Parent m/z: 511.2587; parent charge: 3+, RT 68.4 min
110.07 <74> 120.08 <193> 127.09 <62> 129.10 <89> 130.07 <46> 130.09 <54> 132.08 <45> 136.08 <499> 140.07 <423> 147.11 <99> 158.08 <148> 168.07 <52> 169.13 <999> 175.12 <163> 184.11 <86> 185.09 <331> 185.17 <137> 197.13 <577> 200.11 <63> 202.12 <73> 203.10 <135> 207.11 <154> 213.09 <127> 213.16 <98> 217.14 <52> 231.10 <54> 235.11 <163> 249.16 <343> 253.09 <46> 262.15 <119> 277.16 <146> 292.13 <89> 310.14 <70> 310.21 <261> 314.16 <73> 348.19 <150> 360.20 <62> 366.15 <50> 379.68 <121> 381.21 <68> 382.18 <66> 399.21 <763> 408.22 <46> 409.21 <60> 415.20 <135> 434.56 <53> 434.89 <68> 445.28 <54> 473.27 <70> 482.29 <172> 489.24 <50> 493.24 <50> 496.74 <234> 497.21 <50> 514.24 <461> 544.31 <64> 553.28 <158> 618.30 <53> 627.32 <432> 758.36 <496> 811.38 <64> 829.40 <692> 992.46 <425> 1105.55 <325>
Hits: {"Q(+0.98)TPVLYAMLDHSR": "99%"}
Formula: C67H106N18O21S
Explained intensity: 79%
Source protein: Myelin protein P0 (MPZ, P25189)
Residues: 215-227
Species: Homo sapiens
Precursor neutral mass: 1530.754 Da
Residues the ladder does not order: Q1-T2, P3-V4
Fragment annotation:
ion	m/z
imm. H	110.07
imm. Y	136.08
int PV-CO	169.13
y1	175.12
int VL-CO	185.17
int PV	197.13
y3++	200.11
a2	203.10
int YA-CO	207.11
b2-H2O	213.09
int VL	213.16
b2	231.10
int YA	235.11
int LY-CO	249.16
int DH	253.09
y2	262.15
int LY	277.16
b3-H2O	310.14
int PVL	310.21
y5++	314.16
int LYA	348.19
int YAM	366.15
y6++	379.68
y3-NH3	382.18
y3	399.21
b4-H2O	409.21
y7++	415.20
y11+++	434.56
y11+++ iso1	434.89
int PVLY	473.27
y8++	496.74
y4-NH3	497.21
y4	514.24
int PVLYA	544.31
y9++	553.28
y5	627.32
y6	758.36
y7	829.40
y8	992.46
y9	1105.55

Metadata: The sample comes from Homo sapiens. Experimental condition: clinical group: histologically normal; time: adult; material: spinal cord; extract: SDS-PAGE gel protein fractionation; method: gel fractionation, LTQ Orbitrap Elite; fraction: 17. Proteolysis: trypsin. Precursors were fragmented using HCD.